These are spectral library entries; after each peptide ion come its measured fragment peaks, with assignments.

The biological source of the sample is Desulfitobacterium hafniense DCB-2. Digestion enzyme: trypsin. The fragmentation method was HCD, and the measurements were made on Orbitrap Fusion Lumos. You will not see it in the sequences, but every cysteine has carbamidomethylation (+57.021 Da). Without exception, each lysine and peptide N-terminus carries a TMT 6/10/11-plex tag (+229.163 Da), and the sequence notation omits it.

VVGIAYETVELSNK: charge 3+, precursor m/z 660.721
102.055 4 immonium E
136.076 41 immonium Y
173.129 8 int TV-CO
195.077 6
201.124 7 int TV
207.114 4 int AY-CO
213.088 8
215.140 4
229.119 5 int VE
230.171 29 intact tag
235.109 3 int AY
293.115 7 int YE
301.245 4 a1
329.241 10 b1
335.230 5
376.152 14
376.278 19 y1
428.310 10 b2
473.295 4 y2-NH3
485.332 21 b3
490.322 24 y2
522.803 3
560.328 4 y3-NH3
570.421 9 a4
577.354 55 y3
598.416 46 b4
641.459 3 a5
668.451 3
669.454 100 b5
690.439 26 y4
801.471 6 y5-H2O
802.464 3
804.523 5 a6
819.482 26 y5
832.518 34 b6
918.551 5 y6
961.561 23 b7
1019.595 5 y7
1044.598 23 b8-H2O
1062.609 12 b8
ID confidence: 99%

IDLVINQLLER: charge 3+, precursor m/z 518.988
132.077 4
158.093 3 y1-NH3
175.120 27 y1
178.250 3
226.083 5
228.135 5 int IN
230.171 7 intact tag
243.110 13 int NQ
243.135 3 int LE
269.126 5
287.136 6 y2-NH3
304.163 11 y2
311.173 2
315.261 4 a1
320.694 3 y5-H2O^2
339.168 6
343.256 7 b1
356.194 9 int INQ
382.210 3
400.221 5 y3-NH3
407.231 3
417.247 29 y3
458.284 97 b2
530.332 25 y4
543.373 13 a3
571.368 100 b3
640.380 3 y5-H2O
641.364 7 y5-NH3
642.442 13 a4
658.391 14 y5
670.437 78 b4
737.397 3
738.384 3
755.407 11 y6-NH3
772.434 42 y6
783.402 6
783.521 13 b5
868.492 8 y7-NH3
885.518 15 y7
897.564 4 b6
ID confidence: 99%

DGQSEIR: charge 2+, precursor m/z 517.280
102.055 7 immonium E
112.087 3 immonium R-NH3
116.071 5
156.114 8
158.093 15 y1-NH3
159.114 3
175.120 60 y1
199.072 4 int SE-H2O
217.083 5 int SE
230.171 13 intact tag
271.178 17 y2-NH3
273.214 6
288.204 92 y2
300.155 6
345.199 18 b1
402.221 8 b2
419.248 6
487.254 3 y4-NH3
502.285 10 a3
504.280 5 y4
508.275 7 parent-H2O^2
530.280 35 b3
589.318 14 a4
599.302 14 b4-H2O
617.313 42 b4
689.361 69 y6
700.350 5
718.361 49 a5
728.345 11 b5-H2O
729.332 3 b5-NH3
746.356 100 b5
804.388 13
831.445 6 a6
858.402 7
859.440 8 b6
861.411 5
875.425 38
876.425 48
878.435 27
879.433 36
ID confidence: 99%